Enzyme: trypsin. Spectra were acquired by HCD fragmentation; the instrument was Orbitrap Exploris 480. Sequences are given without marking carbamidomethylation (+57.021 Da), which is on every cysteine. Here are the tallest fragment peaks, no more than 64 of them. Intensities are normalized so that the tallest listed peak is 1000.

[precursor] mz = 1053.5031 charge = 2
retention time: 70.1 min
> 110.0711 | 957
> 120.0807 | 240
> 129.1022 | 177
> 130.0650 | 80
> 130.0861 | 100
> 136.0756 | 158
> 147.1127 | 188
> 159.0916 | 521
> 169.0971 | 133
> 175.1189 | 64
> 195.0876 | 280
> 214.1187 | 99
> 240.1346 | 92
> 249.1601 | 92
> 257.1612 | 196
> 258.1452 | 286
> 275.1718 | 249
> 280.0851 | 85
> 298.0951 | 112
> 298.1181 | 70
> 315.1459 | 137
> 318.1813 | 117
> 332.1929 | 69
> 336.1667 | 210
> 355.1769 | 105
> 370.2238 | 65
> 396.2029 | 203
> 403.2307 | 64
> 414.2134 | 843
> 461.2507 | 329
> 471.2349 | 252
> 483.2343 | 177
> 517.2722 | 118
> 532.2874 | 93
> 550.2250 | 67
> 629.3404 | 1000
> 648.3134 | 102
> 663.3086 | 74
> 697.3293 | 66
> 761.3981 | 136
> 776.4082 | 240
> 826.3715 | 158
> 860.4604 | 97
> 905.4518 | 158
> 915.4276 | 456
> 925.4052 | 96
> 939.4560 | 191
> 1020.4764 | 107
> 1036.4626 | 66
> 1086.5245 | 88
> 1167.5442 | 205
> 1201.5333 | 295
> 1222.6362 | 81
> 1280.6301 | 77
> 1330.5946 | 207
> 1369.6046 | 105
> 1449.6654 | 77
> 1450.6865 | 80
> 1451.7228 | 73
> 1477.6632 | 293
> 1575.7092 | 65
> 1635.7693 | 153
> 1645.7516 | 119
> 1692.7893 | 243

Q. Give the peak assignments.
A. 147.1127 -> y1 +K, 275.1718 -> y2 +Q, 461.2507 -> y3 +W, 532.2874 -> y4 +A, 629.3404 -> y5 +P, 776.4082 -> y6 +F, 905.4518 -> y7 +E, 1020.4764 -> y8 +D, 1167.5442 -> y9 +F, 1280.6301 -> y10 +I, 1635.7693 -> y13 +PEE, 1692.7893 -> y14 +G, 915.4276 -> y15++ +H, 414.2134 -> b3 +YLH, 471.2349 -> b4 +G, 697.3293 -> b6 +PE, 826.3715 -> b7 +E, 939.4560 -> b8 +I, 1086.5245 -> b9 +F, 1330.5946 -> b11 +DE, 1477.6632 -> b12 +F, 1645.7516 -> b14 +PA, 129.1022 -> y1-H2O, 130.0861 -> y1-NH3, 257.1612 -> y2-H2O, 258.1452 -> y2-NH3, 396.2029 -> b3-H2O, 249.1601 -> a2, 1449.6654 -> a12, 169.0971 -> internal PA, 195.0876 -> internal HG, 315.1459 -> internal WQ, 355.1769 -> internal PAW, 483.2343 -> internal PAWQ, 110.0711 -> imm H, 120.0807 -> imm F, 136.0756 -> imm Y, 159.0916 -> imm W

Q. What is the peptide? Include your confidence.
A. YLHGPEEIFDEFPAWQK
Chance of being right: 0.99

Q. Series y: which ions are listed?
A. y1, y2, y3, y4, y5, y6, y7, y8, y9, y10, y13, y14 and y15.

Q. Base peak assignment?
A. m/z 629.3404 represents y5, namely the last 5 residues (PAWQK), charge 1+.

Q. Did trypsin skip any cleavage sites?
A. There are none.

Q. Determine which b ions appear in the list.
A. b3, b4, b6, b7, b8, b9, b11, b12 and b14.